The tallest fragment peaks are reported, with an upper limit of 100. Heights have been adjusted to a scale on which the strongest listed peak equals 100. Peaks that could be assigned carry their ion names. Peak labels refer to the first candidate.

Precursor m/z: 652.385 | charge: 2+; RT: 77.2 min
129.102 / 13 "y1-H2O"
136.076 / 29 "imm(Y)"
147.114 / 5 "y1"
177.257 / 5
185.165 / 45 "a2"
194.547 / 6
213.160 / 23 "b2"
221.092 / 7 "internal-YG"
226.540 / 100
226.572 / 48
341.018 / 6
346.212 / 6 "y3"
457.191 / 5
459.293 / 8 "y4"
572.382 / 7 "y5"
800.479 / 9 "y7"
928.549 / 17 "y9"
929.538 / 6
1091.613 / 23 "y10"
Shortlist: {"IVYGAIDILAQK": 0.99}
Modifications: none
Monoisotopic mass: 1302.7547 Da
Explained intensity: 52%
Bond coverage: 7 of 11
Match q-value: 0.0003
Precursor neutral mass: 1302.755 Da
Order taken from the database: I1-V2, G4-A5, I6-D7, A10-Q11

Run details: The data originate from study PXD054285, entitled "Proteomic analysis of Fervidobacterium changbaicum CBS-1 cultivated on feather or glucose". Taxonomy: Fervidobacterium changbaicum. Recorded for this sample: strain: CBS-1; genome: CP026721. enzyme=trypsin. MS used: Orbitrap Exploris 480.